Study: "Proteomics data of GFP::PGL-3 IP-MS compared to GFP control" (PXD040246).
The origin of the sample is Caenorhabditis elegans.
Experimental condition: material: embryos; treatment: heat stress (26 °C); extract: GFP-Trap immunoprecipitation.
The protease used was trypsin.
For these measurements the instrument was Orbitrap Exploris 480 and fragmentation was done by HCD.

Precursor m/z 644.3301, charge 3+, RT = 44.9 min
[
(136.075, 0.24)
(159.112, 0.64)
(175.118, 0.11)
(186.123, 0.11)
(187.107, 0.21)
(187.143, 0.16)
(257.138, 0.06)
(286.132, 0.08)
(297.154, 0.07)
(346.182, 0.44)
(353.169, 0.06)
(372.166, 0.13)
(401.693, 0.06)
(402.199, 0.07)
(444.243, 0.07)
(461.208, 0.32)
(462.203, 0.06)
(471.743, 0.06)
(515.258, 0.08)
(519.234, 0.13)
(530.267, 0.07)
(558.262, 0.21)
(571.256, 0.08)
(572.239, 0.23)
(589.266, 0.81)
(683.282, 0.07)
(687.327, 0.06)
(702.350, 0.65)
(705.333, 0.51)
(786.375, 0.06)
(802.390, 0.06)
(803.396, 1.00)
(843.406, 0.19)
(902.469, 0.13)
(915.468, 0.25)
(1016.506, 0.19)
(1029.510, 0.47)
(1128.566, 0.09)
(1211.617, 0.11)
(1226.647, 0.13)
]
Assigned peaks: immonium Y (136.075), a2 (159.112), y1 (175.118), b2 (187.107), y5-H2O(2+) (286.132), y3 (346.182), b6(2+) (353.169), YAH internal (372.166), b7(2+) (401.693), y7(2+) (402.199), y4 (461.208), b9(2+) (515.258), YAHF internal (519.234), a5 (530.267), b5 (558.262), y5-H2O (571.256), y5-NH3 (572.239), y5 (589.266), b6-H2O (687.327), y6 (702.350), b6 (705.333), y7-NH3 (786.375), b7 (802.390), y7 (803.396), y8 (902.469), b8 (915.468), y9 (1016.506), b9 (1029.510), b10 (1128.566), b11-H2O (1211.617), y11 (1226.647)
Candidate: SVYAHFPINVTLQDGNR
Assignment confidence: 0.99
Mods: none | Chemical formula: C86H131N25O26 | Precursor mass error: -0.6 ppm | Intensity explained: 90% | Bonds covered: 12 of 16 | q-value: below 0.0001 | Source protein: Large ribosomal subunit protein uL6 (rpl-9, Q95Y90) | Taxon: Caenorhabditis elegans | Neutral mass: 1929.968 Da | Residues the ladder does not order: S1-V2, Y3-H5, G15-N16